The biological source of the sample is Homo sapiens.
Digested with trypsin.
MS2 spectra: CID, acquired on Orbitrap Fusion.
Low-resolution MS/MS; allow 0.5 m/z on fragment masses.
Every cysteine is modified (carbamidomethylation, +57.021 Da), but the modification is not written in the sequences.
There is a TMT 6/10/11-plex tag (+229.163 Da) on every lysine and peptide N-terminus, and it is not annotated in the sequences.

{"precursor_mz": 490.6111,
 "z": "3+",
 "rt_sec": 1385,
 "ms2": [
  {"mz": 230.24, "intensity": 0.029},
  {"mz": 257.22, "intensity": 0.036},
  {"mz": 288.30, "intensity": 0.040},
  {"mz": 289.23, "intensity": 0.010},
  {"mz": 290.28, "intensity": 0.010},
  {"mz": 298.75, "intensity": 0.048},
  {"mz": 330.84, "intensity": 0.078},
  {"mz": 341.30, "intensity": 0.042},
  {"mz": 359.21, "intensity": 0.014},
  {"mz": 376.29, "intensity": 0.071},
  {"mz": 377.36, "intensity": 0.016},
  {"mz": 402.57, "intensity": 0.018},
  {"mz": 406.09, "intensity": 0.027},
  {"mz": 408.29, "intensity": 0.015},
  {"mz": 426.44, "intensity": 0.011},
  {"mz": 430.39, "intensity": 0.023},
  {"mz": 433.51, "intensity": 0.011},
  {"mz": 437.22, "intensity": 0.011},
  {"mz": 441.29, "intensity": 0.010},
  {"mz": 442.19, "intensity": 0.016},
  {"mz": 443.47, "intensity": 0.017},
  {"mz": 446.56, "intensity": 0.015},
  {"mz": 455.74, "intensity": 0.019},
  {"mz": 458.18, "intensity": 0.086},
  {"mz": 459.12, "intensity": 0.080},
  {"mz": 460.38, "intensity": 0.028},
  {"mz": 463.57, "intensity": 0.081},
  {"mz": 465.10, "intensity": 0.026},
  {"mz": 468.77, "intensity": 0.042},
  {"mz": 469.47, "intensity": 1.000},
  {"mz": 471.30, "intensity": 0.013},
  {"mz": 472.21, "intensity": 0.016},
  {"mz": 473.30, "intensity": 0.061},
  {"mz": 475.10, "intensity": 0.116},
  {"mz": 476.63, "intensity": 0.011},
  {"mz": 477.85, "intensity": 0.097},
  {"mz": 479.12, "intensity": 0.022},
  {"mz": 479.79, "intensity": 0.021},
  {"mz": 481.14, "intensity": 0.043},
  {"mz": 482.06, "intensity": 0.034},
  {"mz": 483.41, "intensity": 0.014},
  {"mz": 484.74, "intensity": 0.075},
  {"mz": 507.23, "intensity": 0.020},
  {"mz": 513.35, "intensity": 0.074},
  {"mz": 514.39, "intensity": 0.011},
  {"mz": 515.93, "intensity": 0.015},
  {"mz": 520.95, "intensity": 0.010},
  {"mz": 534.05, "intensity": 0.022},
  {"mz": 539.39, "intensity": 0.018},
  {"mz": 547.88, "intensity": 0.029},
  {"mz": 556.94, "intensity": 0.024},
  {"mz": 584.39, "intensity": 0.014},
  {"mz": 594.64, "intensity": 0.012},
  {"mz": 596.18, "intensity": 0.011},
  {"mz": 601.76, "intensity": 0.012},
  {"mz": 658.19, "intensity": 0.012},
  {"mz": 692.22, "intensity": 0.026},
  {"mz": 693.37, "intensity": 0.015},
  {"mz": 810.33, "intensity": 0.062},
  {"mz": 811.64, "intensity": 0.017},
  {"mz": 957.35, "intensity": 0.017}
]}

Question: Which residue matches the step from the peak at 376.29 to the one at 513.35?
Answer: Subtraction gives 137.06, which matches the residue mass of histidine (H) (137.06).

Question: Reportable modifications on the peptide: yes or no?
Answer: Yes, the peptide is modified: oxidation on M7.

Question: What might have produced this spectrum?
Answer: SIGPPEM[Oxidation]HK - 0.95

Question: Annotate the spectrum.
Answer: y(2)^2 (257.22) | y(3)^2 (330.84) | b(5)^2 (341.30) | y(1) (376.29) | y(1) iso1 (377.36) | b(2) (430.39) | b(3)-H2O (469.47) | parent-H2O^3 (484.74) | y(2) (513.35) | y(2) iso1 (514.39) | b(8)^2 (547.88) | b(6) (810.33)

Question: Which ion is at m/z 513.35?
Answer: The ion observed at m/z 513.35 is y(2). It represents the last 2 residues (HK), charge 1+.

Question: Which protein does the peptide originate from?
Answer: Structural maintenance of chromosomes protein 5 (SMC5, Q8IY18), residues 202 to 210.

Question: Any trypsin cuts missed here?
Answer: Zero missed sites.

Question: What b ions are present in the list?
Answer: b2, b5, b6 and b8.